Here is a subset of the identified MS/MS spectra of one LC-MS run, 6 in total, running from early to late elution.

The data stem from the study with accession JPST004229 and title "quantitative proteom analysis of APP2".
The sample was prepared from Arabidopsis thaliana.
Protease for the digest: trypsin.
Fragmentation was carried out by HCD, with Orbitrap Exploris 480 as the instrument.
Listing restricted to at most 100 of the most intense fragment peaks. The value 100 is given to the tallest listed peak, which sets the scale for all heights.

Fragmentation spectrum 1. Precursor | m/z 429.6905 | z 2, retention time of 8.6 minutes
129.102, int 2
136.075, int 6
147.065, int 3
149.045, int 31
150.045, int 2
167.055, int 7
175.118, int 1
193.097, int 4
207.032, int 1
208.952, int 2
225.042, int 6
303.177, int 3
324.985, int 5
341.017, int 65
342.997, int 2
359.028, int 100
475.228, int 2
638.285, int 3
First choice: GYYGDQR (0.90)
Theoretical neutral mass: 857.3668 Da
Precursor mass error: -0.4 ppm
Neutral mass: 857.366 Da
Marked peaks: {"136.075": "Y immonium", "193.097": "a2", "303.177": "y2", "638.285": "y5", "475.228": "y4", "175.118": "y1"}

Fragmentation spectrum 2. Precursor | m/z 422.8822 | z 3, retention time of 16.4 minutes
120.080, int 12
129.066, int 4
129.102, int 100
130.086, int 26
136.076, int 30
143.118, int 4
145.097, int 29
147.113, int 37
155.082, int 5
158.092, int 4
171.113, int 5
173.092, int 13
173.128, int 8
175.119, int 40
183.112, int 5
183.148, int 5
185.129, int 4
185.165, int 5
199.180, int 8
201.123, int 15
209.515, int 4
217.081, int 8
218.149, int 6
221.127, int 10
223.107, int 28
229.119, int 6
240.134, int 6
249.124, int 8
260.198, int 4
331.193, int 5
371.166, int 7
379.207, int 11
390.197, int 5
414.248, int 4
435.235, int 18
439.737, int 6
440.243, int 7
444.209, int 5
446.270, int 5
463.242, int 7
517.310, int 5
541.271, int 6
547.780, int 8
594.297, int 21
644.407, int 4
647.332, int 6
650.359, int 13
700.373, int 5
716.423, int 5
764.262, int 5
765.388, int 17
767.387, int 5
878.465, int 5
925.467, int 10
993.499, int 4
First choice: TATDIDSKPYR (0.99)
Theoretical neutral mass: 1265.6252 Da
Precursor mass error: -0.3 ppm
Neutral mass: 1265.625 Da
Marked peaks: {"175.119": "y1", "136.076": "Y immonium", "145.097": "a2", "435.235": "y3", "765.388": "y6", "650.359": "y5", "173.092": "b2", "547.780": "y9²⁺", "439.737": "y7²⁺", "878.465": "y7", "155.082": "b2-H2O", "993.499": "y8", "158.092": "y1-NH3"}

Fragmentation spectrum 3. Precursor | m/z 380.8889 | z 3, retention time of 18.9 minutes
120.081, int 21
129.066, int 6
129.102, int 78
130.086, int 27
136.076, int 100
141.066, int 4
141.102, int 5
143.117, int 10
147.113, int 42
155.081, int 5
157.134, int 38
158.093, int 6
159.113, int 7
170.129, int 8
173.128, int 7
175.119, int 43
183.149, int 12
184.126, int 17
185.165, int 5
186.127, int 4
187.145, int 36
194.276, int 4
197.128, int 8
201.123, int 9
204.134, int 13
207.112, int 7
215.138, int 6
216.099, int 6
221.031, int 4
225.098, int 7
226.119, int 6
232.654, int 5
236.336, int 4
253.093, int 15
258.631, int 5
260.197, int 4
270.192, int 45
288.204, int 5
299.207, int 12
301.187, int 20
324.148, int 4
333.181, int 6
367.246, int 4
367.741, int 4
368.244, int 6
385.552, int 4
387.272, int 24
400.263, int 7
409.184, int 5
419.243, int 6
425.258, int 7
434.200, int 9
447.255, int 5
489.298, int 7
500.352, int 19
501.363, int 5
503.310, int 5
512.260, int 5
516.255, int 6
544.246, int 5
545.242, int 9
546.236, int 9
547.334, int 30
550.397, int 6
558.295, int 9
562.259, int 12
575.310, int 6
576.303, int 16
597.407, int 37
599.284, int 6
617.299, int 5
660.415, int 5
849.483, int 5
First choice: YKDHPLIVR (0.99)
Theoretical neutral mass: 1139.6451 Da
Precursor mass error: -0.2 ppm
Neutral mass: 1139.645 Da
Marked peaks: {"136.076": "Y immonium", "175.119": "y1", "597.407": "y5", "387.272": "y3", "500.352": "y4", "299.207": "y5²⁺", "489.298": "y8²⁺", "425.258": "y7²⁺", "158.093": "y1-NH3", "516.255": "a4", "544.246": "b4", "849.483": "y7", "367.741": "y6²⁺"}

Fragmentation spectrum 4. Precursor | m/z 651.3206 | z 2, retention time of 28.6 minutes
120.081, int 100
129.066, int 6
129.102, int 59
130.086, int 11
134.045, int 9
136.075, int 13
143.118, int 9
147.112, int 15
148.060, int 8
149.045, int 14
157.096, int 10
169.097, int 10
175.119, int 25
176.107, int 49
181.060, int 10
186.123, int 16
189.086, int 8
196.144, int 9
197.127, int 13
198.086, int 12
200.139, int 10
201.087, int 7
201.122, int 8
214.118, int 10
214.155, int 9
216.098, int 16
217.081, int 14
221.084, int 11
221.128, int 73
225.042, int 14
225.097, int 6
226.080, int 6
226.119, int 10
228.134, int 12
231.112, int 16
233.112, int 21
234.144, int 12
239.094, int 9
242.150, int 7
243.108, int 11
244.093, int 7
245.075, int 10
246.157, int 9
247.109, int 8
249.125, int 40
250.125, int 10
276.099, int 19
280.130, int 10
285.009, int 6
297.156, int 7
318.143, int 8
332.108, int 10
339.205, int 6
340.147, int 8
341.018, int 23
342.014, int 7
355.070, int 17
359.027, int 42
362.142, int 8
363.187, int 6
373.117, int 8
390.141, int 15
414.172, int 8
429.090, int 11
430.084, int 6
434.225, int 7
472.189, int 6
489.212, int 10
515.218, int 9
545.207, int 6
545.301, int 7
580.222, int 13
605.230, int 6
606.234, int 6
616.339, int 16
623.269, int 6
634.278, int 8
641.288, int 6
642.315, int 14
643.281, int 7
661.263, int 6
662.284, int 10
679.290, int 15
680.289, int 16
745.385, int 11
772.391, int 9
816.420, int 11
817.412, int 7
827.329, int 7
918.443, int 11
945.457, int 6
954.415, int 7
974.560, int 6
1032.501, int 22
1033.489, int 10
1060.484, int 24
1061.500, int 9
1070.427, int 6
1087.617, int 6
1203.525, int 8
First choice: QLDEAEAAVEAR (0.90)
Theoretical neutral mass: 1300.6259 Da
Precursor mass error: +0.6 ppm
Neutral mass: 1300.627 Da
Marked peaks: {"175.119": "y1", "1060.484": "y10", "616.339": "y6", "642.315": "parent-H2O²⁺", "745.385": "y7", "816.420": "y8", "214.155": "a2", "246.157": "y2", "340.147": "b3-NH3", "242.150": "b2", "545.301": "y5", "945.457": "y9"}

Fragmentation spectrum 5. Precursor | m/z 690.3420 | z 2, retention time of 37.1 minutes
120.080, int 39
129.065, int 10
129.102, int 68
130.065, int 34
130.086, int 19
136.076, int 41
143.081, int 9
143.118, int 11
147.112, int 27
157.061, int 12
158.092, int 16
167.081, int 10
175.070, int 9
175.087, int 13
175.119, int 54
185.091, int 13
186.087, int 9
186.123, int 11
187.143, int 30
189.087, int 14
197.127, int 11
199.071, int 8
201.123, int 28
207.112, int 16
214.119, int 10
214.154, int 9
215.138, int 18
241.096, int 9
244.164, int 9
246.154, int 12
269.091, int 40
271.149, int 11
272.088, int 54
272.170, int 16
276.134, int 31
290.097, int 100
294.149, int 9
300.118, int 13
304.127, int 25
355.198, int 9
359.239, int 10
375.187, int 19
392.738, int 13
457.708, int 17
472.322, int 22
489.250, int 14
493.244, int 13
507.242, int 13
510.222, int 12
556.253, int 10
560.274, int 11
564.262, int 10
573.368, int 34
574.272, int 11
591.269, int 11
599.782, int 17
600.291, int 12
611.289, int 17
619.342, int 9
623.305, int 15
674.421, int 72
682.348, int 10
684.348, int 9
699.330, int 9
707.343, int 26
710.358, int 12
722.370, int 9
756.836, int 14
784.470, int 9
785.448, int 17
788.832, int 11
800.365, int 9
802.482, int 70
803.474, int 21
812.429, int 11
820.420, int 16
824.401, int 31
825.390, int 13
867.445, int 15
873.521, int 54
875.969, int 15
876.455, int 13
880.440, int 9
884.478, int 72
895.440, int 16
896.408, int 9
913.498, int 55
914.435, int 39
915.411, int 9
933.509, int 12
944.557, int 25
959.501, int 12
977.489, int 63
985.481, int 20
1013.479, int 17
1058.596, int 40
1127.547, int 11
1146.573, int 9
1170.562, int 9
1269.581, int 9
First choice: SSDIPSAVLSEM[Oxidation]K (0.99)
Theoretical neutral mass: 1378.6650 Da
Precursor mass error: +3.2 ppm
Neutral mass: 1378.669 Da
Marked peaks: {"290.097": "b3", "129.102": "y1-H2O", "977.489": "y9", "913.498": "y9-CH4SO", "272.088": "b3-H2O", "276.134": "y2-H2O", "147.112": "y1", "130.086": "y1-NH3", "623.305": "y5", "489.250": "y9²⁺", "157.061": "b2-H2O", "510.222": "y4", "294.149": "y2", "880.440": "y8", "175.070": "b2", "722.370": "y6"}

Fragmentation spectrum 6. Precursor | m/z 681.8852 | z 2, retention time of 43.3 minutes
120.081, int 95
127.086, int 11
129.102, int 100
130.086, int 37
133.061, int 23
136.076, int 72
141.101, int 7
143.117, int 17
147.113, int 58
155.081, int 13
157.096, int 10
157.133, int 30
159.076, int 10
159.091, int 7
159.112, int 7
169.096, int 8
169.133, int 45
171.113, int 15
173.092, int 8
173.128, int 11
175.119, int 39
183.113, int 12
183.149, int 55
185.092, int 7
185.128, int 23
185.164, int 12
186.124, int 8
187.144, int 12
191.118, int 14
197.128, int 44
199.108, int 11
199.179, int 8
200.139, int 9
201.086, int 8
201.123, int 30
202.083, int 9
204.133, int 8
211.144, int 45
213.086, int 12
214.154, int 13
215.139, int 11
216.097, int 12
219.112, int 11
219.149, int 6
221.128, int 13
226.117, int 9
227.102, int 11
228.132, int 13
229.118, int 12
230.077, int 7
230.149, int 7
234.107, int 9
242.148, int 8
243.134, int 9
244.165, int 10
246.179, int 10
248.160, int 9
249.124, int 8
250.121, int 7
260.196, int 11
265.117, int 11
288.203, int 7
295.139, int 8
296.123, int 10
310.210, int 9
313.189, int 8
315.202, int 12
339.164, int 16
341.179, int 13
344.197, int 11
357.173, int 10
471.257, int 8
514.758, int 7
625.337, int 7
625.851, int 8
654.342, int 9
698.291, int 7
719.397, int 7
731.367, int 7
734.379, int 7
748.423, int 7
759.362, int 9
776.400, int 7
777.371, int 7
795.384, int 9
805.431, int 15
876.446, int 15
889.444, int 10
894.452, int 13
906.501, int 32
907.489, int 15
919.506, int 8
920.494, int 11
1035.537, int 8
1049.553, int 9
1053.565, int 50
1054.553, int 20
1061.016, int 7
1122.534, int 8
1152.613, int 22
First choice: LPVFTGSQSSLVK (0.99)
Theoretical neutral mass: 1361.7555 Da
Precursor mass error: +0.3 ppm
Neutral mass: 1361.756 Da
Marked peaks: {"129.102": "y1-H2O", "120.081": "F immonium", "147.113": "y1", "183.149": "a2", "1053.565": "y10", "211.144": "b2", "130.086": "y1-NH3", "906.501": "y9", "1152.613": "y11", "805.431": "y8", "344.197": "internal PVF", "246.179": "y2", "310.210": "b3", "1035.537": "y10-H2O", "625.337": "y12²⁺", "748.423": "y7"}